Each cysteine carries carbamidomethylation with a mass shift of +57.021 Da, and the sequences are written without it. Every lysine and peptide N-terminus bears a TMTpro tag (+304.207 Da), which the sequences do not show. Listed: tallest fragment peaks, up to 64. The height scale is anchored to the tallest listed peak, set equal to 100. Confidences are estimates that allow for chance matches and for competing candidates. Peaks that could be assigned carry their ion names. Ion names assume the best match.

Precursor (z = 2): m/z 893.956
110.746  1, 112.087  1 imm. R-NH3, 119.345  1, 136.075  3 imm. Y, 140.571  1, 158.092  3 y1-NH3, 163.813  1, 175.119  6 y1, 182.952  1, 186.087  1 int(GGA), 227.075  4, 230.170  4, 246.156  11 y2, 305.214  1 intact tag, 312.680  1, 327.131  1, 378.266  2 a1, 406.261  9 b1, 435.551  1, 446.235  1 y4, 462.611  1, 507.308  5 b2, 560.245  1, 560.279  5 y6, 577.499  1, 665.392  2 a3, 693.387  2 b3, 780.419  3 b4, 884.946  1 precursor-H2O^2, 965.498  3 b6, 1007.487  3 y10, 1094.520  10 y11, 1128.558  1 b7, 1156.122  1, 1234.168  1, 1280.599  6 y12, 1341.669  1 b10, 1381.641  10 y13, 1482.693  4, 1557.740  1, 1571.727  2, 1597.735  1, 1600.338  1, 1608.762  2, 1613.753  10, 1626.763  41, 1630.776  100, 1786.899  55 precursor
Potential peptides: {"TTWSGQYVGGAEAR": "99%"}
Bond coverage: 10 of 13 | Source protein: Streptavidin (P22629) | Protein positions: 114-127 | Organism: Streptomyces avidinii | Neutral mass: 1785.897 Da | Peptide ends: one end was not made by the enzyme | Residues whose order the peaks leave open: G5-Q6, A11-E12

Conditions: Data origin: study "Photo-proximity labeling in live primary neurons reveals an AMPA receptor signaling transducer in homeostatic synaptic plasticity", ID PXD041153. The specimen is from Rattus norvegicus. Photo-proximity labeling with antibody-conjugated flavin photocatalysts was used in live primary rat neurons to biotinylate and recover proteins near the GluA1 subunit of AMPA receptors. Enriched proteins were quantified by TMT multiplexed proteomics to find interactors, leading to a calcium sensor involved in homeostatic plasticity. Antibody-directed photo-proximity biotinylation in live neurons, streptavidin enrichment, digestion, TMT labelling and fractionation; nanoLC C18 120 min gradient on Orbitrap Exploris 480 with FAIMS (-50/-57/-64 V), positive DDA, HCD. Protease: trypsin. Source instrument: Orbitrap Exploris 480. Processing: isotope clusters collapsed and converted to charge 1; other peaks left as measured.